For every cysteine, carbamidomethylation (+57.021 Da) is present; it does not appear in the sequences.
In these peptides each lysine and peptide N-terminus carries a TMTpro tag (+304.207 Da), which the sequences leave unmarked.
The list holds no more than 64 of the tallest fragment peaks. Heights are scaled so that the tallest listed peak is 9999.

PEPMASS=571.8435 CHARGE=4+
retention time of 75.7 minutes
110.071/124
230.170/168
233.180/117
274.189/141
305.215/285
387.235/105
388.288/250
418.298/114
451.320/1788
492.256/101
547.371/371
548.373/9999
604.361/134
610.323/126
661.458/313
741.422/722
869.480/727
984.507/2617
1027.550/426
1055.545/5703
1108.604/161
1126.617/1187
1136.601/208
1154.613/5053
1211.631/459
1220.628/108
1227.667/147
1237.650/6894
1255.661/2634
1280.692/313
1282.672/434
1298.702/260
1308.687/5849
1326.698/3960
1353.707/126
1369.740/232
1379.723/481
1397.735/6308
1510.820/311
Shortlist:
  IEGHQDAVTAALLIPK (99%)
Elemental formula: C91[13C]14H176N22[15N]4O29
Theoretical neutral mass: 2283.3448 Da
Precursor mass error: +0.1 ppm
Intensity explained: 95%
Residues whose order the peaks leave open: E2-G3
Peak identities:
y2: 548.373
b9-H2O: 1237.650
b11: 1397.735
b10-H2O: 1308.687
b7: 1055.545
b8: 1154.613
b10: 1326.698
b9: 1255.661
b6: 984.507
y1: 451.320
a8: 1126.617
b5: 869.480
b4: 741.422
b11-H2O: 1379.723
a7: 1027.550
y3: 661.458
b12: 1510.820
intact tag: 305.215
a10: 1298.702
a11: 1369.740
b8-H2O: 1136.601
a9: 1227.667
b3: 604.361
imm(H): 110.071
b1: 418.298

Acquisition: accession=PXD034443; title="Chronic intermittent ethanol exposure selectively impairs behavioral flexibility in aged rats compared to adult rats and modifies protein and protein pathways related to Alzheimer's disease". This sample is of Rattus norvegicus origin. Protease used: trypsin. MS used: Q Exactive HF.